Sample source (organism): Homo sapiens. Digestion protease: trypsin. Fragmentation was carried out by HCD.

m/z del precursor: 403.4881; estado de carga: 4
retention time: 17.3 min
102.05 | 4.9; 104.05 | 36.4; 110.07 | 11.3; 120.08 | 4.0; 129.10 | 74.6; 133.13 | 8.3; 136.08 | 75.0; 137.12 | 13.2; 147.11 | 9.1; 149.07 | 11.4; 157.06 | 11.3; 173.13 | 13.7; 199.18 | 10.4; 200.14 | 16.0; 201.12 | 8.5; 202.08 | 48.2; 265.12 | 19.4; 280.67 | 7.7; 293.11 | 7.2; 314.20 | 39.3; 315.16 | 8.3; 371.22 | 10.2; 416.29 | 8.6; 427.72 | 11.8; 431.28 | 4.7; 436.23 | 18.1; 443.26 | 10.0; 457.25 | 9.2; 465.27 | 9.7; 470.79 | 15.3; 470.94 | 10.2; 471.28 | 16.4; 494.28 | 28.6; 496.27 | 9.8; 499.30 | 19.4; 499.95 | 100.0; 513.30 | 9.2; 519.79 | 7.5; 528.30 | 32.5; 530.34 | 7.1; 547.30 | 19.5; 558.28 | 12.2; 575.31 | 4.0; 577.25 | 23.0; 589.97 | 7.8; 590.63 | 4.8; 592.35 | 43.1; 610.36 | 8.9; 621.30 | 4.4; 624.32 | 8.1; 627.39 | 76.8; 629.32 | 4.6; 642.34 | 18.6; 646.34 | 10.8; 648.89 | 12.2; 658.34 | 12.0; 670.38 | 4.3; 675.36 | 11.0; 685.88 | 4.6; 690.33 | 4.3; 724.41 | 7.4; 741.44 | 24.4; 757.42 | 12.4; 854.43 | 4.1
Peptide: ISNLKDAKNPNLRK
Match confidence: 0.99
Molecular formula: C69H123N23O21; Monoisotopic mass: 1609.9264 Da; Precursor mass error: -1.9 ppm; Intensity explained: 53%; Cleavages seen: 11 of 13; Protein: Transcription elongation factor A protein 1 (TCEA1, P23193); Protein positions: 195-208; Organism: Homo sapiens; Residues the ladder does not order: A7-K8, L12-R13
Assignments:
147.11 y1+
416.29 y3+
530.34 y4+
627.39 y5+
314.20 y5++
741.44 y6+
371.22 y6++
470.79 y8++
528.30 y9++
592.35 y10++
648.89 y11++
470.94 y12+++
499.95 y13+++
201.12 b2+
315.16 b3+
129.10 y1-H2O+
200.14 y3-NH3++
610.36 y5-NH3+
519.79 y9-NH3++
724.41 b7-H2O+
173.13 a2+
202.08 int(SN)
443.26 int(SNLK)